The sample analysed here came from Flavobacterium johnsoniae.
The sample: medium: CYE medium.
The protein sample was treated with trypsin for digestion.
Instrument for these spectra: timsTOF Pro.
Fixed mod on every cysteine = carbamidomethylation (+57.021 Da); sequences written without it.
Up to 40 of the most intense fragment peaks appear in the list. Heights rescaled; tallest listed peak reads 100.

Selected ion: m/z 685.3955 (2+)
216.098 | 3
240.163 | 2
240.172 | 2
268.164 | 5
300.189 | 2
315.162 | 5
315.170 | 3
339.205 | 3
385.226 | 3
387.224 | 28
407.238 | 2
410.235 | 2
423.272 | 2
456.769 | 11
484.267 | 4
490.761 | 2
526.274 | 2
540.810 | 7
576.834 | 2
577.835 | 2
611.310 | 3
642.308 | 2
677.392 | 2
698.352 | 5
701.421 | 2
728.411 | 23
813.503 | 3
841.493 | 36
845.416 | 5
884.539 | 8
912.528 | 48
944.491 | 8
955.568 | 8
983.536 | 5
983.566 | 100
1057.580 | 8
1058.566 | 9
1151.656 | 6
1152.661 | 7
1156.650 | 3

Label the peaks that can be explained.
int(PAV) 268.164; int(APAV) 339.205; y4 387.224; b8(2+) 456.769; b10(2+) 540.810; b6 728.411; a7 813.503; b7 841.493; a8 884.539; b8 912.528; a9 955.568; b9 983.566; b11 1151.656; b11 13C 1152.661

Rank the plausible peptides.
RLDFPVLAAPAVT
Confidence in the match: 0.99

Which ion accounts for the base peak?
For m/z 983.566, the assignment is b9: the first 9 residues (RLDFPVLAA), charge 1+.